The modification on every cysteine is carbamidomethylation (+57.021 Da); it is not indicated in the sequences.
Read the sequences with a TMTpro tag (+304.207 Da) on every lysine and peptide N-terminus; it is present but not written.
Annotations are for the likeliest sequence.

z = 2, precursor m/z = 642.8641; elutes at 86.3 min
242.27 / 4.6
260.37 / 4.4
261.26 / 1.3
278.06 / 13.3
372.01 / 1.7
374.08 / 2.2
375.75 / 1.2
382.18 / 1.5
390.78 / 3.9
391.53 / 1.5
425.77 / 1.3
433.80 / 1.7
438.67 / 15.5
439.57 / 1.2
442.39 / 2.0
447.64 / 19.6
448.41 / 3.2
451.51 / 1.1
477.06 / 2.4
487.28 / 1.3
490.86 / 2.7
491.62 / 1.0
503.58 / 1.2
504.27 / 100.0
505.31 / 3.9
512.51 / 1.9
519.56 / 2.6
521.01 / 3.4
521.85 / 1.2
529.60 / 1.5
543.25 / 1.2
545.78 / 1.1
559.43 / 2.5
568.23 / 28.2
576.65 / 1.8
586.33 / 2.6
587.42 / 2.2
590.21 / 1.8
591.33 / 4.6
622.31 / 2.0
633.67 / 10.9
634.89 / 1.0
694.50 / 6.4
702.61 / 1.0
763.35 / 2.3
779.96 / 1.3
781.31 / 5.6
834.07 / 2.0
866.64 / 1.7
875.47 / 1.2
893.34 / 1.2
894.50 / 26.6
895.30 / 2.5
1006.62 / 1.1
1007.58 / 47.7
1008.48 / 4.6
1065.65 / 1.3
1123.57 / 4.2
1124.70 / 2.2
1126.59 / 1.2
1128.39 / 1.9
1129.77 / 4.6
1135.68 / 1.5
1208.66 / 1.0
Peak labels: y4 (504.27), b6 (1007.58), b5 (894.50), y2 (278.06), prec-H2O^2 (633.67), b3 (694.50), b4 (781.31), y5 (591.33), b6 M+1 (1008.48), y4 M+1 (505.31), b4-H2O (763.35), y3-NH3 (374.08)
First choice: EFLSLLQM 99%
Modified residues: only the fixed ones; Error: +1.3 ppm; Intensity explained: 59%; Backbone bonds with an ion: 4 of 7; Precursor neutral mass: 1283.714 Da; Stretches of unproven order: E1-L3, Q7-M8

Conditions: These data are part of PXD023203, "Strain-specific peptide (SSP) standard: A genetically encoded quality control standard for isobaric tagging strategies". The sample derives from Mus musculus. The sample: material: liver; mixed channels: liver from 8 mouse strains (129S1/SvImJ, A/J, C57BL/6J, CAST/EiJ, NOD/ShiLtJ, NZO/HlLtJ, PWK/PhJ, WSB/EiJ). The peptides come from proteins digested with trypsin. Measured on Orbitrap Eclipse (CID). Fragment masses are of low resolution, good to about 0.5 m/z.